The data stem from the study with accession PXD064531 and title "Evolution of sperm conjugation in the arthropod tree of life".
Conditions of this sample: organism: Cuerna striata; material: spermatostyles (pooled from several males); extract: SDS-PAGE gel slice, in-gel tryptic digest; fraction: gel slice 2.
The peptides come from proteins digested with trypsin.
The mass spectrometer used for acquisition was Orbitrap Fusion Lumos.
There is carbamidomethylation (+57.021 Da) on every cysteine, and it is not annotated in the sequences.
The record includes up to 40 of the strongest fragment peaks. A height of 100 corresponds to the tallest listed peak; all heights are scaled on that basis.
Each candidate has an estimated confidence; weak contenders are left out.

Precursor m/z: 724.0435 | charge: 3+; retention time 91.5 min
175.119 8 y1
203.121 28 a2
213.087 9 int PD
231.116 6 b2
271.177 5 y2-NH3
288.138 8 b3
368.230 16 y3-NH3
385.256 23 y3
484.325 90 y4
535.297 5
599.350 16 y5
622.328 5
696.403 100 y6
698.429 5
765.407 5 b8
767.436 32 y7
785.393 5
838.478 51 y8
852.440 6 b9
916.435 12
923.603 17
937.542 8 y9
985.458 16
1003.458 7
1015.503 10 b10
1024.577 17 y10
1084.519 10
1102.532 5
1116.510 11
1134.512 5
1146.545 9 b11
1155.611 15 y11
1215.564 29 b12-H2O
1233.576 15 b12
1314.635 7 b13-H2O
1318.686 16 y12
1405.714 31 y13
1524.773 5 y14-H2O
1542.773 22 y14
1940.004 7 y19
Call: VMGAGIVHSYMSVAAPDVPLR - confident, 99%
PTMs: none
Precursor mass error: +0.6 ppm
Explained intensity: 85%
Protein match: pyruvate kinase (g.37665, A0A1B6G4M4)
Position in protein: 201-221
Measured neutral mass: 2169.109 Da
Residues the ladder does not order: V1-M2, A4-V7, P19-L20